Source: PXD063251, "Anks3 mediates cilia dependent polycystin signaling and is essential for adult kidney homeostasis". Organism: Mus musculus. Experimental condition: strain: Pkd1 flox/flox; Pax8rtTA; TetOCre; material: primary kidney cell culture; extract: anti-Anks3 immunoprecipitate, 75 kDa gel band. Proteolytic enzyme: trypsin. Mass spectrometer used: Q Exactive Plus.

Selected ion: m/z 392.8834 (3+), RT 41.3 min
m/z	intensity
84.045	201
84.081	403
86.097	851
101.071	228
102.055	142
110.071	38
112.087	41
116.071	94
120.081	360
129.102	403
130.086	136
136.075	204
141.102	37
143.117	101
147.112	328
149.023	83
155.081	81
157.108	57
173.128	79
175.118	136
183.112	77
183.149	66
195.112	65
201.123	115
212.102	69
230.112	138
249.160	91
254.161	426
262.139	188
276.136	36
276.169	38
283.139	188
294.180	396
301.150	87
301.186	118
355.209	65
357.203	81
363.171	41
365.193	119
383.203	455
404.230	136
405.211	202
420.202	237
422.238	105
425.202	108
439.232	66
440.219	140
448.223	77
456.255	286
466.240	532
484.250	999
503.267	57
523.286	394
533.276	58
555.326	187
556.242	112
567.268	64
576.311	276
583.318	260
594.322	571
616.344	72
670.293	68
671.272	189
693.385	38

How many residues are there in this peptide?
10 residues long.

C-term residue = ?
Lysine, written K.

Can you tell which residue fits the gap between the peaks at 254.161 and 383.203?
Gap 129.042: glutamate (E), residue mass 129.043.

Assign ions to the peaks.
147.112 → y1
294.180 → y2
422.238 → y3
523.286 → y4
594.322 → y5
693.385 → y6
254.161 → b2
383.203 → b3
484.250 → b4
583.318 → b5
129.102 → y1-H2O
130.086 → y1-NH3
276.169 → y2-H2O
404.230 → y3-H2O
405.211 → y3-NH3
576.311 → y5-H2O
365.193 → b3-H2O
466.240 → b4-H2O
355.209 → a3
456.255 → a4
555.326 → a5
173.128 → int. TV-CO
183.112 → int. TV-H2O
201.123 → int. TV
212.102 → int. TQ-H2O
230.112 → int. TQ
276.136 → int. QF
283.139 → int. ATQ-H2O
301.150 → int. ATQ
84.045 → immonium E-H2O
84.081 → immonium K-NH3
101.071 → immonium Q
102.055 → immonium E
112.087 → immonium R-NH3
120.081 → immonium F

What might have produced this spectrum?
RPETVATQFK, probability 99%

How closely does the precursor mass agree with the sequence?
The m/z should be 392.8839 in theory, so the error is -1.3 ppm.

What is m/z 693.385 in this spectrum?
m/z 693.385 represents y6, namely the last 6 residues (VATQFK), charge 1+.

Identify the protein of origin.
Unconventional myosin-Ic (Myo1c, Q9WTI7), residues 596 to 605.